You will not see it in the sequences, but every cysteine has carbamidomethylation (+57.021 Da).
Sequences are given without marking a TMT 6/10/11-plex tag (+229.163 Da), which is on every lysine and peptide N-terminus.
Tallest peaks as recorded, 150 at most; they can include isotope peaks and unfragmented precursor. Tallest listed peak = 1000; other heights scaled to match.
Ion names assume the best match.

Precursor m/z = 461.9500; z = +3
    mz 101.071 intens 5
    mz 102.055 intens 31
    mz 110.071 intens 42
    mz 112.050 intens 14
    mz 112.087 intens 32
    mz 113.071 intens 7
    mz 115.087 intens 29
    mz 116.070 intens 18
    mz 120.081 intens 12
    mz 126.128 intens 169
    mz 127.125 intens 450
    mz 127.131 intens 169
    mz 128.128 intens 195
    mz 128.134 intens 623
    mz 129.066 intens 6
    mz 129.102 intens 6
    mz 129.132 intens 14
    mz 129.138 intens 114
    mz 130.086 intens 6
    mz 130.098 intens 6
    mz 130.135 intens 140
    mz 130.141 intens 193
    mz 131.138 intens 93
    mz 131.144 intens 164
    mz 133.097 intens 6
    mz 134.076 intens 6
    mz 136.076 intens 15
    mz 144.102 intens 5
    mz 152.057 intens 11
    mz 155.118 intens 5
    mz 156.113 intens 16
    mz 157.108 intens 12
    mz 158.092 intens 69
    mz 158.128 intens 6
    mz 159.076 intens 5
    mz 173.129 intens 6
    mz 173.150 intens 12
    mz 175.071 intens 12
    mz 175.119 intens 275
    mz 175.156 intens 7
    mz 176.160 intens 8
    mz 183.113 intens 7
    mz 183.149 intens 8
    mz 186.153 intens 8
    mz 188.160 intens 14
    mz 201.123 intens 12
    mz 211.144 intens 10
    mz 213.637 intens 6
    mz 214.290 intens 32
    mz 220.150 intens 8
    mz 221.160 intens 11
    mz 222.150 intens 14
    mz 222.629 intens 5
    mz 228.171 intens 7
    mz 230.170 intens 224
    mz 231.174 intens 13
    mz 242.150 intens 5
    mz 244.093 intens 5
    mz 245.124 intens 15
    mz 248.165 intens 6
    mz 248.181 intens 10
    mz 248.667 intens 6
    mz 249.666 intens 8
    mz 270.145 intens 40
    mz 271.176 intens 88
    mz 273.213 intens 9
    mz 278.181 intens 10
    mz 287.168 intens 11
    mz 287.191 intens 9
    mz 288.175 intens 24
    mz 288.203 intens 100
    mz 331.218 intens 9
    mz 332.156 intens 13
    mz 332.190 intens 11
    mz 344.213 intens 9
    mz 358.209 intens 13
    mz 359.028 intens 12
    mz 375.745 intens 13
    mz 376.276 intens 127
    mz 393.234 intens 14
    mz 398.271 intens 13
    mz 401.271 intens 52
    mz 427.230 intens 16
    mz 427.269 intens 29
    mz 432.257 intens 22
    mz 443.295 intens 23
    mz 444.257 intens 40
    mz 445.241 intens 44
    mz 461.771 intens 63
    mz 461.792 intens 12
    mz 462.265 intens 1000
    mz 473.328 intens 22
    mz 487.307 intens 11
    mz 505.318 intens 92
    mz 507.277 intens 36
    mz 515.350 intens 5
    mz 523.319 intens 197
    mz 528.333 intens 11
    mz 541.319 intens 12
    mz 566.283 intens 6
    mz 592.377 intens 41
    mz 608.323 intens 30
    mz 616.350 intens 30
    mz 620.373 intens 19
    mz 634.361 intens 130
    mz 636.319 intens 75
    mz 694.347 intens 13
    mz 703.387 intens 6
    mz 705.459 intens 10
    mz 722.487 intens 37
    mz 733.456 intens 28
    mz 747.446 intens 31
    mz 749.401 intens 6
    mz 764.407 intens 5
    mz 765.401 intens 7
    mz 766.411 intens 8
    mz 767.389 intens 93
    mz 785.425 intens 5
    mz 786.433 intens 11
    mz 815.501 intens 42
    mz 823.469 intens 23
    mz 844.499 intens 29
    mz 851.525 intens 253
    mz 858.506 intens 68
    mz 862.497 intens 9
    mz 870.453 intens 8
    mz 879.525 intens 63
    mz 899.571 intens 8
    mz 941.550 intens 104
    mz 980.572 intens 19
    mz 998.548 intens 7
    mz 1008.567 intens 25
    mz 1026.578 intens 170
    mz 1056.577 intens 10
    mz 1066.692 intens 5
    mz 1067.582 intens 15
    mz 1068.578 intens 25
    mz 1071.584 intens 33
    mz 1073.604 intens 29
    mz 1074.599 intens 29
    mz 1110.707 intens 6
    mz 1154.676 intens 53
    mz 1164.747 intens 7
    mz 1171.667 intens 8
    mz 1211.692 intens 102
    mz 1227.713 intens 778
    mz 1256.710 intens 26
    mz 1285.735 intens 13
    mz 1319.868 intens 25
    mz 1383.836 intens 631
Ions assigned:
376.276  y1
505.318  y2
634.361  y3
747.446  y4
844.499  y5
941.550  y6
287.191  b1
443.295  b2
222.150  b2(2+)
375.745  b5(2+)
879.525  b6
1008.567  b7
487.307  y2-H2O
616.350  y3-H2O
213.637  b2-NH3(2+)
523.319  b3-NH3
620.373  b4-NH3
733.456  b5-NH3
862.497  b6-NH3
851.525  a6
980.572  a7
1383.836  precursor
102.055  Imm-E
112.087  Imm-R-NH3
230.170  whole tag
126.128  reporter
127.125  reporter
127.131  reporter
128.128  reporter
128.134  reporter
129.132  reporter
129.138  reporter
130.135  reporter
130.141  reporter
131.138  reporter
131.144  reporter
231.174  whole tag 13C
Interpretation: GRPPLEEK
ID confidence: 99%
Formula: C56[13C]8H108N14[15N]2O17
Error: -0.4 ppm
Protein match: Pleckstrin homology domain-containing family A member 2 (PLEKHA2, Q9HB19)
Location: 334-341
Species: Homo sapiens
Neutral mass: 1382.828 Da

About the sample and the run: The sample is from Homo sapiens. Experimental condition: material: esophageal biopsy; multiplexed: Barrett's esophagus, paired adjacent normal and non-Barrett's control biopsies. Enzyme: trypsin. Spectrometer: Q Exactive HF-X. Processing: isotope clusters collapsed and converted to charge 1; other peaks left as measured.